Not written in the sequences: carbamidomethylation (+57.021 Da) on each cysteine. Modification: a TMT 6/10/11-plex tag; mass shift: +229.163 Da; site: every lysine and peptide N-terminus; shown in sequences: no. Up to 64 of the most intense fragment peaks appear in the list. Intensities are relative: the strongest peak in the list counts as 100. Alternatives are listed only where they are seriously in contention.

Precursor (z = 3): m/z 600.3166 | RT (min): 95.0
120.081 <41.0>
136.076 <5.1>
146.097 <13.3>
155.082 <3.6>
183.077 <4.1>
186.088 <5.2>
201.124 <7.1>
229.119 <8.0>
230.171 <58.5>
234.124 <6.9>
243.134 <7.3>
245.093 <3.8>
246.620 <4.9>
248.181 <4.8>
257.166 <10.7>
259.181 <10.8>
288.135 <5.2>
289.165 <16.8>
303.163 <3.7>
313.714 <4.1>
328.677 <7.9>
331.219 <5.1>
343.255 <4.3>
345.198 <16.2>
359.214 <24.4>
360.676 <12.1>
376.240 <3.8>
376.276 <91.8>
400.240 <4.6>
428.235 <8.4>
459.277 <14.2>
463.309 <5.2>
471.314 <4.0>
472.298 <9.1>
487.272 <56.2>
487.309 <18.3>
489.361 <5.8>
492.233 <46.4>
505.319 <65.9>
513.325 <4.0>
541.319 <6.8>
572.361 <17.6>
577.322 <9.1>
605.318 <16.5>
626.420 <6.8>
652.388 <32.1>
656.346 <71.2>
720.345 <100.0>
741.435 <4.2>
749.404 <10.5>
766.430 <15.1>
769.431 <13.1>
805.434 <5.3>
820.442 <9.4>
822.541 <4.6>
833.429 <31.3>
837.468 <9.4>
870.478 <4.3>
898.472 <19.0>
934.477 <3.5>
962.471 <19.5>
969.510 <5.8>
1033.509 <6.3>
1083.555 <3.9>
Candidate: DM[Oxidation]IDLEANFEK (secure)
Mods: oxidation on M2 | Mass error: +3.1 ppm | Intensity explained: 72% | Bonds covered: 10 of 10 | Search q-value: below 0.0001 | Protein: V-type proton ATPase 116 kDa subunit a 1 (Atp6v0a1, Q9Z1G4) | Protein's organism: Mus musculus | Neutral mass: 1797.928 Da | Stretches of unproven order: none
Fragment annotation: 120.081: F immonium; 186.088: internal-AN; 201.124: internal-ID-CO; 229.119: internal-ID; 230.171: cleaved tag; 243.134: internal-LE; 345.198: b1; 376.276: y1; 428.235: b2-CH4SO; 487.309: y2-H2O; 492.233: b2; 505.319: y2; 541.319: b3-CH4SO; 577.322: a3; 605.318: b3; 652.388: y3; 656.346: b4-CH4SO; 720.345: b4; 749.404: y4-NH3; 766.430: y4; 769.431: b5-CH4SO; 805.434: a5; 820.442: y5-NH3; 833.429: b5; 837.468: y5; 898.472: b6-CH4SO; 934.477: a6; 962.471: b6; 969.510: b7-CH4SO; 1033.509: b7; 1083.555: b8-CH4SO

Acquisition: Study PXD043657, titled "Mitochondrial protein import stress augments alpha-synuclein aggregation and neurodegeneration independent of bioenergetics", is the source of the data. Origin (species): Mus musculus. Conditions of this sample: material: spinal cord, Triton X-100 insoluble fraction; extract: 0.5% Triton X-100 insoluble fraction. For digestion, trypsin was used. Mass spectrometer used: Orbitrap Fusion Lumos.